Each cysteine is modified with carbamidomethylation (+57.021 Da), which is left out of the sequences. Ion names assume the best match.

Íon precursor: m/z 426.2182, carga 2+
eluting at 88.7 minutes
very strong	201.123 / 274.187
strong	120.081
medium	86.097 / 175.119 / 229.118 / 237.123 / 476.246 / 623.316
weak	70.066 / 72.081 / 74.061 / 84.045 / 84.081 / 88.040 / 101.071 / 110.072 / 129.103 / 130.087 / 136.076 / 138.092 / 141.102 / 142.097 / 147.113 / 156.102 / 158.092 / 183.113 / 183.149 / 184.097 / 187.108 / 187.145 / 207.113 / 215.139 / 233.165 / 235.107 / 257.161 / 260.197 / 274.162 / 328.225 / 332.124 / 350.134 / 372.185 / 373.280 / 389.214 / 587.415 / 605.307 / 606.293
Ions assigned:
175.119	y1
274.187	y2
389.214	y3
476.246	y4
623.316	y5
229.118	b2
158.092	y1-NH3
257.161	y2-NH3
372.185	y3-NH3
605.307	y5-H2O
606.293	y5-NH3
88.040	a1
201.123	a2
207.113	int. FS-CO
235.107	int. FS
332.124	int. FSD-H2O
350.134	int. FSD
72.081	immonium V
86.097	immonium L/I
120.081	immonium F
Top hit: DLFSDVR - 0.99
PTMs: none
Theoretical neutral mass: 850.4185 Da
Bonds covered: 5 of 6
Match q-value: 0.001
Protein's organism: Caenorhabditis elegans
Precursor neutral mass: 850.422 Da

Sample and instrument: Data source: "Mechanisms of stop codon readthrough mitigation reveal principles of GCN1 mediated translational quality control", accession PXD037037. Organisms in this study: Caenorhabditis elegans and Homo sapiens. Proteins were digested with trypsin. Instrument = Q Exactive HF; fragmentation = HCD.